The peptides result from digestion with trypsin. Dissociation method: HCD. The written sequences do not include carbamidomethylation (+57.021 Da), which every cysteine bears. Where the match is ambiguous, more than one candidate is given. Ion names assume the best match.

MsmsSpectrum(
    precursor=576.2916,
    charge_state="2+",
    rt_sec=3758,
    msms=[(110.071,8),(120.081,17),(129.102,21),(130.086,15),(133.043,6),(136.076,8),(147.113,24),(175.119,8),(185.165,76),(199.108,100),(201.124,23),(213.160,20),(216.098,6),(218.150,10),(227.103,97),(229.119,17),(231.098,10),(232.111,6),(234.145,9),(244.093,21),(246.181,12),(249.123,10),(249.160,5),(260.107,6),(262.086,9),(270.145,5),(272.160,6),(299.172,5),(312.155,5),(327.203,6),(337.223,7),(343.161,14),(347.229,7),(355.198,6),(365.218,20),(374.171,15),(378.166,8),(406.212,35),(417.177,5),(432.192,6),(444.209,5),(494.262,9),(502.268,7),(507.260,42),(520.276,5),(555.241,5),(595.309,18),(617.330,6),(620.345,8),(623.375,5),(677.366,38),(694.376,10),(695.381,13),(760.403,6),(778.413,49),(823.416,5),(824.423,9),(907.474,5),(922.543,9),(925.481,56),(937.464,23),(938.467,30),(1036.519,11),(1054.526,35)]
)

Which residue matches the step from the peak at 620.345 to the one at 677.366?
Delta = 57.021; match: glycine (G) (residue mass 57.021).

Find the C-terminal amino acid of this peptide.
That is lysine (K).

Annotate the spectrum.
mz,ion
147.11,y1+ +K
246.18,y2+ +V
406.21,y3+ +C
507.26,y4+ +T
620.35,y5+ +L
677.37,y6+ +G
778.41,y7+ +T
925.48,y8+ +F
1054.53,y9+ +E
227.10,b2+ +PE
374.17,b3+ +F
129.10,y1-H2O+
130.09,y1-NH3+
760.40,y7-H2O+
907.47,y8-H2O+
1036.52,y9-H2O+
199.11,a2+
232.11,internal-CV-CO
249.12,internal-FT
260.11,internal-CV
262.09,internal-TC
272.16,internal-TGL
378.17,internal-EFT
432.19,internal-GLTC
120.08,imm F
133.04,imm C(cam)

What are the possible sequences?
PEFTGLTCVK
Est. probability: 0.99
Also possible: none in contention

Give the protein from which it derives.
Protein delta homolog 1 (DLK1, P80370), residues 237 to 246.

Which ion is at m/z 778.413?
m/z 778.413 is y7+: the last 7 residues (TGLTCVK), charge 1+.

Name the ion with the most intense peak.
m/z: 199.108 | Ion: a2+ | Description: the first 2 residues (PE), charge 1+, minus CO